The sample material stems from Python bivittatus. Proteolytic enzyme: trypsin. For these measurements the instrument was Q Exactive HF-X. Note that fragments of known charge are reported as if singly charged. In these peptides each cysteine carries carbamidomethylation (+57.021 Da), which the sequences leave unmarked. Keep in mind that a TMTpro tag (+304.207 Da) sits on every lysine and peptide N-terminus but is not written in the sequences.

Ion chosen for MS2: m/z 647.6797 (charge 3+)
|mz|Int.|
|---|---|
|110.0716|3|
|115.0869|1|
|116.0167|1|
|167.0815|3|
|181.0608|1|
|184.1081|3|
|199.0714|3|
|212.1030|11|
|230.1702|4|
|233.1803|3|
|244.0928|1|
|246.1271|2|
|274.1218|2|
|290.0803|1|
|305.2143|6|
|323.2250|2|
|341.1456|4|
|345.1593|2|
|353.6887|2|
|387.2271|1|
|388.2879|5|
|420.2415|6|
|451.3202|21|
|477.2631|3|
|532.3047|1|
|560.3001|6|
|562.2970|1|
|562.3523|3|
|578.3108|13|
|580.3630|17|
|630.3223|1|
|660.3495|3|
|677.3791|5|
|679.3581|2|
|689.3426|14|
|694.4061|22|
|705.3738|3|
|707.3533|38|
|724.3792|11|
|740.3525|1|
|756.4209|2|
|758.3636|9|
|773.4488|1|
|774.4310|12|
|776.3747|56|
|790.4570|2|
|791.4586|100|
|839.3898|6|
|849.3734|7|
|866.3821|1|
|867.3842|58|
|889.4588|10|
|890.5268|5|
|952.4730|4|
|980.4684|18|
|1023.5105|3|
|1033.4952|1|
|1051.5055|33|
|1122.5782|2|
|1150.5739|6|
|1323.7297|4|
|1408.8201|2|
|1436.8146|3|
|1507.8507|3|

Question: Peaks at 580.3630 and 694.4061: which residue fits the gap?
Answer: A gap of 114.0431 fits asparagine (N), residue mass 114.0429.

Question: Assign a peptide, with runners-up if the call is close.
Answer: DGTECLAVPNEK
Estimated probability: 0.99

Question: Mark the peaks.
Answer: 451.3202 -> y1, 580.3630 -> y2, 694.4061 -> y3, 791.4586 -> y4, 890.5268 -> y5, 420.2415 -> b1, 477.2631 -> b2, 578.3108 -> b3, 707.3533 -> b4, 867.3842 -> b5, 980.4684 -> b6, 1051.5055 -> b7, 1150.5739 -> b8, 562.3523 -> y2-H2O, 677.3791 -> y3-NH3, 773.4488 -> y4-H2O, 774.4310 -> y4-NH3, 387.2271 -> y4-H2O++, 724.3792 -> y10-NH3++, 560.3001 -> b3-H2O, 689.3426 -> b4-H2O, 849.3734 -> b5-H2O, 1033.4952 -> b7-H2O, 679.3581 -> a4, 839.3898 -> a5, 952.4730 -> a6, 1023.5105 -> a7, 1122.5782 -> a8, 184.1081 -> internal PN-CO, 212.1030 -> internal PN, 244.0928 -> internal NE, 246.1271 -> internal CL-CO, 274.1218 -> internal CL, 290.0803 -> internal EC, 341.1456 -> internal PNE, 345.1593 -> internal CLA, 305.2143 -> whole tag

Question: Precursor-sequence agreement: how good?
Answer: m/z calculated: 647.6796. Resulting error: +0.1 ppm.

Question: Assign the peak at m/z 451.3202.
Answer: The m/z 451.3202 peak is y1, meaning the last residue (K), charge 1+.

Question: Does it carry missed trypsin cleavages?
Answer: None were missed.

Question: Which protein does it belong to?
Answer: Ovotransferrin-like isoform X1 (LOC103064616, A0A9F2WCU5), residues 664 to 675 (other genes whose proteins hold it: 1).